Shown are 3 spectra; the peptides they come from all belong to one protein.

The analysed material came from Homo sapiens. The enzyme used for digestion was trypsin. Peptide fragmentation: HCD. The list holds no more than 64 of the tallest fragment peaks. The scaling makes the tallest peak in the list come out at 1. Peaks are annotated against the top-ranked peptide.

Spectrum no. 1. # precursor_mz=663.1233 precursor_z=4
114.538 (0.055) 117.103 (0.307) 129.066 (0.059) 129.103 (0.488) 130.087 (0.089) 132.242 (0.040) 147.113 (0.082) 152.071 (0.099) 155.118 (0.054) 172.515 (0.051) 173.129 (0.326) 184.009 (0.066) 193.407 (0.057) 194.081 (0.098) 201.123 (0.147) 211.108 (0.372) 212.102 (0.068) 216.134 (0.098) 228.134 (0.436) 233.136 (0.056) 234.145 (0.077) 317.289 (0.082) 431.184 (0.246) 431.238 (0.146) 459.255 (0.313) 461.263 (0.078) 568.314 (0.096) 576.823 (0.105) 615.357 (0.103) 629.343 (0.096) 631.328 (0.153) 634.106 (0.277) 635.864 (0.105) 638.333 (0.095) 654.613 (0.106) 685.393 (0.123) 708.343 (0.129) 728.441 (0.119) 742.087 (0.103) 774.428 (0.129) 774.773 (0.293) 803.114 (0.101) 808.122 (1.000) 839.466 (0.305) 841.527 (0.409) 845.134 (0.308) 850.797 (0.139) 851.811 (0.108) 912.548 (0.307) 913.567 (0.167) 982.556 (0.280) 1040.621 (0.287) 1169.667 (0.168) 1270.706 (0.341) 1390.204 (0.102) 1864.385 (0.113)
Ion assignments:
  147.113 y1 +K
  234.145 y2 +S
  459.255 y4 +PQ
  615.357 y5 +R
  728.441 y6 +L
  841.527 y7 +L
  912.548 y8 +A
  1040.621 y9 +Q
  1169.667 y10 +E
  1270.706 y11 +T
  635.864 y11^2+
  685.393 y12^2+ +V
  774.428 y21^3+
  808.122 y22^3+ +T
  850.797 y23^3+ +Q
  228.134 b2 +VQ
  129.103 y1-H2O
  130.087 y1-NH3
  216.134 y2-H2O
  576.823 y10-NH3^2+
  211.108 b2-NH3
  173.129 internal TV-CO
  201.123 internal TV
Peptide matches: {"VQTVSPREPASKVTEQALLRPQSK": 0.99}

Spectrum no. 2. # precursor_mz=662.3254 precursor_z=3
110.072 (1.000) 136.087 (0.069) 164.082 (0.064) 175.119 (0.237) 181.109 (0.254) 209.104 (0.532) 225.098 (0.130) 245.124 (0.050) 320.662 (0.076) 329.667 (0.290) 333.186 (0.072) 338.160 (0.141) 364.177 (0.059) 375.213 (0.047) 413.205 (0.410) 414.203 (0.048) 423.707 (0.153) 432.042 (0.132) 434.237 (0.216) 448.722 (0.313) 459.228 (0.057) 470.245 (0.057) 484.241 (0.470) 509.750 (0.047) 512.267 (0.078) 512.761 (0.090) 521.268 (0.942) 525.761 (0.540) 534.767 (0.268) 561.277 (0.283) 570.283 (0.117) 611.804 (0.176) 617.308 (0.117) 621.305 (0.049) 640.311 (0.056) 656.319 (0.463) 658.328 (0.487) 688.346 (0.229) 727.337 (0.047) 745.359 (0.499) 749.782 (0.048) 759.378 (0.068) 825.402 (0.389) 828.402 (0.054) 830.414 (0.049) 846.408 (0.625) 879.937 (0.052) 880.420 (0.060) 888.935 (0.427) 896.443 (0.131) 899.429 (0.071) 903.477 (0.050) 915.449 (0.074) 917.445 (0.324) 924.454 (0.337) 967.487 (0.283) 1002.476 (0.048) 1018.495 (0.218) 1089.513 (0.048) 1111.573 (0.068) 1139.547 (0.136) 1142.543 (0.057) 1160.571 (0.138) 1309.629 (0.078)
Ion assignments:
  175.119 y1 +R
  333.186 y3 +AS
  434.237 y4 +T
  521.268 y5 +S
  658.328 y6 +H
  329.667 y6^2+
  745.359 y7 +S
  846.408 y8 +T
  423.707 y8^2+
  917.445 y9 +A
  459.228 y9^2+
  1018.495 y10 +T
  509.750 y10^2+
  1160.571 y12 +AA
  888.935 y17^2+
  924.454 y18^2+ +A
  209.104 b2 +HA
  825.402 b7
  413.205 b7^2+
  896.443 b8 +A
  448.722 b8^2+
  967.487 b9 +A
  484.241 b9^2+
  534.767 b10^2+ +T
  570.283 b11^2+ +A
  245.124 y2-NH3
  640.311 y6-H2O
  320.662 y6-H2O^2+
  364.177 y7-H2O^2+
  828.402 y8-H2O
  899.429 y9-H2O
  879.937 y17-H2O^2+
  880.420 y17-NH3^2+
  915.449 y18-H2O^2+
  338.160 b3-H2O
  525.761 b10-H2O^2+
  561.277 b11-H2O^2+
  611.804 b12-H2O^2+
  1309.629 b13-H2O
  181.109 a2
  656.319 prec-H2O^3+
  225.098 internal SH
  375.213 internal AFR
  110.072 imm H
Peptide matches: {"HAFRPTN[Deamidated]AATATSHSTASR": 0.99}

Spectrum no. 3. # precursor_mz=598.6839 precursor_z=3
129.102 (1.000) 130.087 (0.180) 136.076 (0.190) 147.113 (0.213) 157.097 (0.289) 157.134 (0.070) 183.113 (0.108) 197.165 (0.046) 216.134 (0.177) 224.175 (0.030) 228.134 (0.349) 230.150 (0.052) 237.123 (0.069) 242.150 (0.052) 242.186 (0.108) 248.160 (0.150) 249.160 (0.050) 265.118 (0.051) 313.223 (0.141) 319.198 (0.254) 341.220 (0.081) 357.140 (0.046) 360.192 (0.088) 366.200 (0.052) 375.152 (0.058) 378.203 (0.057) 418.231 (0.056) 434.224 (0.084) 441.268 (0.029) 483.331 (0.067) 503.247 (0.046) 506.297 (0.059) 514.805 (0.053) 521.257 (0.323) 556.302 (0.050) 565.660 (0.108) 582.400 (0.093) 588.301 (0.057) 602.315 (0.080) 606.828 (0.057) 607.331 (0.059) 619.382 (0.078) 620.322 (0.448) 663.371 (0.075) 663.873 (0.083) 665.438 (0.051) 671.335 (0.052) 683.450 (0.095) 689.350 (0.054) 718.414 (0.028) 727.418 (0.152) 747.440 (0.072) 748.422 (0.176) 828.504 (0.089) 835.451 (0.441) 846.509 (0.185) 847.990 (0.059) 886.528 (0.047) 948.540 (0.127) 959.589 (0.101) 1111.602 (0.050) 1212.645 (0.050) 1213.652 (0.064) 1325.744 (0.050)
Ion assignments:
  147.113 y1 +K
  248.160 y2 +T
  319.198 y3 +A
  434.224 y4 +D
  521.257 y5 +S
  620.322 y6 +V
  748.422 y7 +K
  835.451 y8 +S
  418.231 y8^2+
  948.540 y9 +I
  1111.602 y10 +Y
  556.302 y10^2+
  1212.645 y11 +T
  606.828 y11^2+
  1325.744 y12 +L
  663.371 y12^2+
  727.418 y13^2+ +K
  847.990 y16^2+ +GAI
  565.660 y16^3+
  157.097 b2 +VG
  228.134 b3 +A
  341.220 b4 +I
  582.400 b6 +KL
  683.450 b7 +T
  846.509 b8 +Y
  959.589 b9 +I
  130.087 y1-NH3
  230.150 y2-H2O
  503.247 y5-H2O
  602.315 y6-H2O
  366.200 y7-NH3^2+
  718.414 y13-H2O^2+
  665.438 b7-H2O
  828.504 b8-H2O
  514.805 b10-H2O^2+
  129.102 a2
  313.223 a4
  216.134 internal SK
  237.123 internal TY-CO
  242.150 internal GAI
  242.186 internal IK
  265.118 internal TY
  360.192 internal LTY-H2O
  375.152 internal SDAT
  378.203 internal LTY
  506.297 internal KLTY
  136.076 imm Y
  607.331 y11^2+ iso1
  663.873 y12^2+ iso1
  1213.652 y11 iso1
Peptide matches: {"VGAIKLTYISKVSDATK": 0.99}

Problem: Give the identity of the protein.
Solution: Pleckstrin homology domain-containing family A member 1 (PLEKHA1, Q9HB21).

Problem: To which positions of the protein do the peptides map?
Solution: VGAIKLTYISKVSDATK (56-72), HAFRPTNAATATSHSTASR (311-329), VQTVSPREPASKVTEQALLRPQSK (358-381).

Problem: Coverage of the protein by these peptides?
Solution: Coverage 15% (60/404 residues).